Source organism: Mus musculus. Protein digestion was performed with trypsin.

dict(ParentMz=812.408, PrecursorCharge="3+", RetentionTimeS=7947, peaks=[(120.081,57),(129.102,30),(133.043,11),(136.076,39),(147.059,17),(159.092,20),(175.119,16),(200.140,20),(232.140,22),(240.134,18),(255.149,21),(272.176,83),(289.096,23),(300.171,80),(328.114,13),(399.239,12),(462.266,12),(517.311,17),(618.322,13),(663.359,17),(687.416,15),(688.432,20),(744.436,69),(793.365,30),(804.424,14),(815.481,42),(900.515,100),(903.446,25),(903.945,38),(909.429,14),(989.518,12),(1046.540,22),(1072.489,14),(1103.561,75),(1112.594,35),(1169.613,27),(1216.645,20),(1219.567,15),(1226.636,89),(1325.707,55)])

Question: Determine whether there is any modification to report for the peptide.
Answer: Yes. Modification entry: propionamide on C14.

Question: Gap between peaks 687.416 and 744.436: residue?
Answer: Measured gap 57.020 versus residue mass 57.021: a match to glycine (G).

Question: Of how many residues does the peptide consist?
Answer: 23 residues.

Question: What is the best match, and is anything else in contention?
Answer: EKPDDPLNYFIGGC(+71.04)AGGLTLGAR
Confidence: 90%

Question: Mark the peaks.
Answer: immonium F at 120.081, immonium Y at 136.076, y1 at 175.119, b2-H2O at 240.134, int GGC(+71.04) at 289.096, int PDD at 328.114, y4-NH3 at 399.239, y5 at 517.311, y7 at 687.416, y8 at 744.436, y9 at 815.481, b8 at 909.429, y10 at 989.518, y11 at 1046.540, b9 at 1072.489, y12 at 1103.561, y13 at 1216.645, b10 at 1219.567

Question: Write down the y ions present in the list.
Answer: y1, y5, y7, y8, y9, y10, y11, y12 and y13.